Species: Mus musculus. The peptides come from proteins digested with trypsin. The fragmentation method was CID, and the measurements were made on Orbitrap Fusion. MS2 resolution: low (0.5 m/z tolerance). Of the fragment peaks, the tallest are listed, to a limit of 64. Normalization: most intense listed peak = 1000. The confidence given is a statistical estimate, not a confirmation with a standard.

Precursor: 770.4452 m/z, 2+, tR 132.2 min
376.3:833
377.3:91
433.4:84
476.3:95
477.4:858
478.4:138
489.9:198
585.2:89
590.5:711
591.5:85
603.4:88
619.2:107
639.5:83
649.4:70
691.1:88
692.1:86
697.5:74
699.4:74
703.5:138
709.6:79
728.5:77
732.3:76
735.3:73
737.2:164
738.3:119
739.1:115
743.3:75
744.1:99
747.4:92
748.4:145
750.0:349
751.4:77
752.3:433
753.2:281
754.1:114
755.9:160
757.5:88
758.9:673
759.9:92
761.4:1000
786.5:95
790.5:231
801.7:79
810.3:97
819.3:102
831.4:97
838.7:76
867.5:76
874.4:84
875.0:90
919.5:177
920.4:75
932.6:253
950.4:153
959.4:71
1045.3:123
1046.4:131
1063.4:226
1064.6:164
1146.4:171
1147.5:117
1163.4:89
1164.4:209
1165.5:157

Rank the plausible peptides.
{"VYSASLESLLTK(tmt)": "99%"}

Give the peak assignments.
376.3 y1; 377.3 y1 13C; 477.4 y2; 478.4 y2 13C; 590.5 y3; 591.5 y3 13C; 603.4 b6-H2O; 639.5 y10^2; 703.5 y4; 732.3 b7-H2O; 761.4 precursor-H2O^2; 790.5 y5; 819.3 b8-H2O; 919.5 y6; 920.4 y6 13C; 950.4 b9; 1063.4 b10; 1064.6 b10 13C; 1164.4 b11; 1165.5 b11 13C

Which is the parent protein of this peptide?
Myb-binding protein 1A (Mybbp1a, Q7TPV4), residues 972 to 983.

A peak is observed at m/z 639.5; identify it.
Identity of m/z 639.5: y10^2 - the last 10 residues (SASLESLLTK), charge 2+.

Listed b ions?
b9, b10 and b11.